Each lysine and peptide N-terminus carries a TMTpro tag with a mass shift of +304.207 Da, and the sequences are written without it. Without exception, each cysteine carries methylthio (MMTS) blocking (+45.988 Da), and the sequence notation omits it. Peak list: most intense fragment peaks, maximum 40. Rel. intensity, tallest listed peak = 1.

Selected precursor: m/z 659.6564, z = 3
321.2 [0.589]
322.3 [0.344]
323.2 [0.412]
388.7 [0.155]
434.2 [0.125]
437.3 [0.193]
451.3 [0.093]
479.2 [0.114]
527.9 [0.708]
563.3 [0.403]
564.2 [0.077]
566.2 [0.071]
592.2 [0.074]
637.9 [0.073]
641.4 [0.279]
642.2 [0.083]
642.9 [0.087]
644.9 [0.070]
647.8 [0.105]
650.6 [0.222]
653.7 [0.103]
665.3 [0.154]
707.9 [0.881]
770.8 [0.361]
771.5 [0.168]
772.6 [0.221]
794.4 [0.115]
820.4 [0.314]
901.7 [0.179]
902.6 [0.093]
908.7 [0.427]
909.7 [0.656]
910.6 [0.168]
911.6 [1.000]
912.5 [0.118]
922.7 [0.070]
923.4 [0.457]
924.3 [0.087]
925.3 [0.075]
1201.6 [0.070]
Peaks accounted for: b4^2 or y6-18^2 (388.7), b1 (434.2), y3 (437.3), b6^2 (527.9), b2 (563.3), b2 isotope (564.2), y4 (566.2), b8-18^2 (647.8), prec-18^3 (653.7), y5 (665.3), y11^2 (707.9), b10^2 (770.8), y12^2 (772.6), y6 (794.4), b11^2 (820.4), b12^2 (901.7), y7 (923.4), y7 isotope (924.3), y9 (1201.6)
Interpretation: EEGRYDEEVEVYR
Estimated probability: 99%
Calculated monoisotopic mass: 1975.9448 Da; Precursor error: +1.3 ppm; Explained intensity: 48%; Backbone bonds with an ion: 10 of 12; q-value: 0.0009; Protein match: Transmembrane protein 201 (TMEM201, Q5SNT2); Protein positions: 142-154; Taxon: Homo sapiens; Observed mass: 1975.947 Da

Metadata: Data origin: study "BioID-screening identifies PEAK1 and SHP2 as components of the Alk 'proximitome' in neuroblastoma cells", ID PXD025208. Material from Homo sapiens was analysed. The study used BioID proximity labelling to identify proteins near the receptor tyrosine kinase ALK in neuroblastoma cells. Cells expressing inducible ALK-BirA* fusions were stimulated with ALKAL ligands with or without the ALK inhibitor lorlatinib. Biotinylated proteins were pulled down and quantified by TMT multiplexing. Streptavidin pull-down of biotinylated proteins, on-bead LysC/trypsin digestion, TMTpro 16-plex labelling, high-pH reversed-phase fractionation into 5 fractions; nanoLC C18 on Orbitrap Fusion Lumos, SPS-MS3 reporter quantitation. Conditions of this sample: strain: neuroblastoma cell line expressing inducible ALK-BirA*; material: cells; extract: streptavidin pull-down of biotinylated proteins. The proteins were cleaved with trypsin. Acquired on Orbitrap Fusion Lumos with CID. Fragment tolerance: 0.5 m/z.